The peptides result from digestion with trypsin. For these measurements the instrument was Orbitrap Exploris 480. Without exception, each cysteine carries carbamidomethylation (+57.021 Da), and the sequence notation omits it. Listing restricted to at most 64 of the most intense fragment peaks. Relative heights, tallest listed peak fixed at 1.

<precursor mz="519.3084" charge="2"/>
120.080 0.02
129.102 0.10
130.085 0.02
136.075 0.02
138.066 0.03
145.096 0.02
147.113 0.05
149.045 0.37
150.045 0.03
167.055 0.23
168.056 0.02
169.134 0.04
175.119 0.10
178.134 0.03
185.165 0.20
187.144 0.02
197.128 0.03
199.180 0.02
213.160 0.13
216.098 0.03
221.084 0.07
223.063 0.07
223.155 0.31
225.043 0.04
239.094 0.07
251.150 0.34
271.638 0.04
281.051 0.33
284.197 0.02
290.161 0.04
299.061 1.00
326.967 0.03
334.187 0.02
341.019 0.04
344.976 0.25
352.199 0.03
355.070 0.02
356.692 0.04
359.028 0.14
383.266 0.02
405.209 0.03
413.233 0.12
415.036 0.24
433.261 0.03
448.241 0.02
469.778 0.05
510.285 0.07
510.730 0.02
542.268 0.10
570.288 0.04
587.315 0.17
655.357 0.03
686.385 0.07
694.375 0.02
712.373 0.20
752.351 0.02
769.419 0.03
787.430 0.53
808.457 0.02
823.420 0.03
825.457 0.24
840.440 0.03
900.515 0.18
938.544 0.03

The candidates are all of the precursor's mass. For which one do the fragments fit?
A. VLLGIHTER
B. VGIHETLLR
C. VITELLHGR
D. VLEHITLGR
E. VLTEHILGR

Answer: A

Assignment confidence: almost certain, 99%
Fragment assignments: 175.119: y(1) | 405.209: y(3) | 542.268: y(4) | 271.638: y(4)++ | 655.357: y(5) | 712.373: y(6) | 356.692: y(6)++ | 825.457: y(7) | 413.233: y(7)++ | 938.544: y(8) | 469.778: y(8)++ | 213.160: b(2) | 383.266: b(4) | 185.165: a(2)
Further peaks fit a co-eluting peptide: HLTVPVSER [z=2] - 251.150: b(2) | 352.199: b(3) | 587.315: y(5) | 686.385: y(6) | 787.430: y(7) | 900.515: y(8)